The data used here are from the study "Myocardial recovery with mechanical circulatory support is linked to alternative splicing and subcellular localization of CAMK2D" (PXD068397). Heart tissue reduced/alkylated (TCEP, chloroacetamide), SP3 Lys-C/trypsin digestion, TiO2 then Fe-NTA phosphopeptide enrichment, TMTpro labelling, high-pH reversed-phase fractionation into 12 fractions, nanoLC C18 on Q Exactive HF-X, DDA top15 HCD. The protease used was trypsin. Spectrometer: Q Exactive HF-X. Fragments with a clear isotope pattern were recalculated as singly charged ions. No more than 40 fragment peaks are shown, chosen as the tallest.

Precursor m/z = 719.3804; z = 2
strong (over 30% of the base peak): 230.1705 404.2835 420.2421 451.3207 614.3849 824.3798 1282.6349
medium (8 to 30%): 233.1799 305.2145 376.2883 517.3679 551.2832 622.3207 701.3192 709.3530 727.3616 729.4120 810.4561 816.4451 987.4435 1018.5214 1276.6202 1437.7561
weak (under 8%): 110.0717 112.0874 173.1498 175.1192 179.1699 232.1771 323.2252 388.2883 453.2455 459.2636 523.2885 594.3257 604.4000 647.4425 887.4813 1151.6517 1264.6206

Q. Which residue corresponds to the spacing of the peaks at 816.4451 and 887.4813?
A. Delta = 71.0362; match: alanine (A) (residue mass 71.0371).

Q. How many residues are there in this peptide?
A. It contains 7 residues.

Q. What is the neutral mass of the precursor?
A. 1436.746 Da, the result of (m/z minus 1.00728) times 2.

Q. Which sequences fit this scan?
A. [TMTpro]-DMASN[Deamidated]YK[TMTpro] (99%)

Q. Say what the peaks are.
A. 305.21 is cleaved tag | 420.24 is b1 | 451.32 is y1 | 523.29 is a2 | 551.28 is b2 | 594.33 is a3 | 614.38 is y2 | 622.32 is b3 | 709.35 is b4 | 729.41 is y3 | 816.45 is y4 | 824.38 is b5 | 887.48 is y5 | 987.44 is b6 | 1018.52 is y6 | 1437.76 is prec

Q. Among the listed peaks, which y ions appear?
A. y1, y2, y3, y4, y5 and y6.